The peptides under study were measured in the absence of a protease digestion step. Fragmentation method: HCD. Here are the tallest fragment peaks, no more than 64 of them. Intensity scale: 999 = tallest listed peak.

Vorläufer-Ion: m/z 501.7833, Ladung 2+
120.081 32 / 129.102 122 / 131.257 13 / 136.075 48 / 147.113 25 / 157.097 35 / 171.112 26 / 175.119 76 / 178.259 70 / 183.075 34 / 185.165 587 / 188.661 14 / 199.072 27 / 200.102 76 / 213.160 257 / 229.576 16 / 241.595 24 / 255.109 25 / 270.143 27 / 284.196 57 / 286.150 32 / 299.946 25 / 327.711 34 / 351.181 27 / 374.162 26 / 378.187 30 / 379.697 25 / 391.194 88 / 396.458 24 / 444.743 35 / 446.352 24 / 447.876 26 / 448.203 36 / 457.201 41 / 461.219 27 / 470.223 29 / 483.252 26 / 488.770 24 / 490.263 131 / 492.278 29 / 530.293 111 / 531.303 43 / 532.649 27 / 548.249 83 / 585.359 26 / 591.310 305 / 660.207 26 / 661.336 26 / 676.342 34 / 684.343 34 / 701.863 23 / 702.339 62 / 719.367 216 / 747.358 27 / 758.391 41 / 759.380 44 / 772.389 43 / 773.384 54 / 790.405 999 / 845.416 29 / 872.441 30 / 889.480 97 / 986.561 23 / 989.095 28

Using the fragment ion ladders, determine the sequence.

Neutral precursor mass: 1001.552 Da, from m/z 501.7833 at charge 2+.

y ions: C-terminus first, starting mass water plus a proton (19.018):
y1 175.119: +156.101 = R
y3 391.194: +216.075 = a gap that fits C + L/I, or D + T, or E + S (order open)
y4 490.263: +99.069 = V
y5 591.310: +101.047 = T
y6 719.367: +128.057 = Q
y7 790.405: +71.038 = A
y8 889.480: +99.075 = V
Last y ion to MH+: 113.08 = L/I

From the N-terminus, the b series, with one proton (1.007) as its origin:
b2 213.160: +212.153 = a gap that fits L/I + V (order open)
b3 284.196: +71.036 = A

Result: LVAQTV[gap 216.075]R, incomplete where a mass is shown. Mass does not tell L from I, so L stands for either.

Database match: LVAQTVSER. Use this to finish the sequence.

SE accounts for the 216.075 gap (calc. 216.075).
Calculated mass 1001.551 Da; observed 1001.552 Da.

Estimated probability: 0.99
Peaks accounted for: 171.112 [VA internal]; 175.119 [y1]; 185.165 [a2]; 200.102 [AQ internal]; 213.160 [b2]; 284.196 [b3]; 286.150 [y2-18]; 351.181 [y6-18(2+)]; 391.194 [y3]; 490.263 [y4]; 591.310 [y5]; 702.339 [y6-17]; 719.367 [y6]; 772.389 [y7-18]; 773.384 [y7-17]; 790.405 [y7]; 872.441 [y8-17]; 889.480 [y8]